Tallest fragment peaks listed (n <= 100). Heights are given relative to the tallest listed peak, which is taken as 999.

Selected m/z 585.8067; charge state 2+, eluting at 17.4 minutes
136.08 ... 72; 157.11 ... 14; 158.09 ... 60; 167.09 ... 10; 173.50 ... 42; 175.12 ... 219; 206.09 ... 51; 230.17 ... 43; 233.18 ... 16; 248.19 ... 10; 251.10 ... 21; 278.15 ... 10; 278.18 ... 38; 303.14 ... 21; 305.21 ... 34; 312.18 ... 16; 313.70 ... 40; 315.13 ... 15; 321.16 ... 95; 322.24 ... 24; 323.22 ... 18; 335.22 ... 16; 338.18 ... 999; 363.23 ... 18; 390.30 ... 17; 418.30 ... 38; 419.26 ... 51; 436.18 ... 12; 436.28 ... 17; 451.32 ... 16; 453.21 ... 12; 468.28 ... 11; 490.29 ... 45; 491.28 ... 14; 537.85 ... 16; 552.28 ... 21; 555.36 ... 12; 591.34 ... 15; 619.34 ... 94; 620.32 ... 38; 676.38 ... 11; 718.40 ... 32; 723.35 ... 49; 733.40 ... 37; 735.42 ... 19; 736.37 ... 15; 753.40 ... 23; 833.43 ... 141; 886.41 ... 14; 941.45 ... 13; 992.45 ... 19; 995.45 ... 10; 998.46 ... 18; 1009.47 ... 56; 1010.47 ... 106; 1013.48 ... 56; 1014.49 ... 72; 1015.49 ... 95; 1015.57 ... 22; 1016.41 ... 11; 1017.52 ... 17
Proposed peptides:
  [TMTpro]-NAEVDYR [99%]
Modified residues: a TMTpro tag on the N-terminus
Calculated monoisotopic mass: 1169.6001 Da
Mass error: -1.1 ppm
Share of listed intensity explained: 60%
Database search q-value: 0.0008
Organism: Rattus norvegicus
Observed mass: 1169.599 Da
Annotated peaks: 175.12 [y1], 338.18 [y2], 453.21 [y3], 552.28 [y4], 419.26 [b1], 490.29 [b2], 619.34 [b3], 718.40 [b4], 833.43 [b5], 157.11 [y1-H2O], 158.09 [y1-NH3], 321.16 [y2-NH3], 436.18 [y3-NH3], 591.34 [a3], 136.08 [immonium Y], 305.21 [intact tag]

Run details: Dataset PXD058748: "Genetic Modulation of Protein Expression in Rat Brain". Taxonomy: Rattus norvegicus. Recorded for this sample: material: whole brain. Protease: trypsin. Fragmentation was carried out by HCD, with Orbitrap Fusion as the instrument.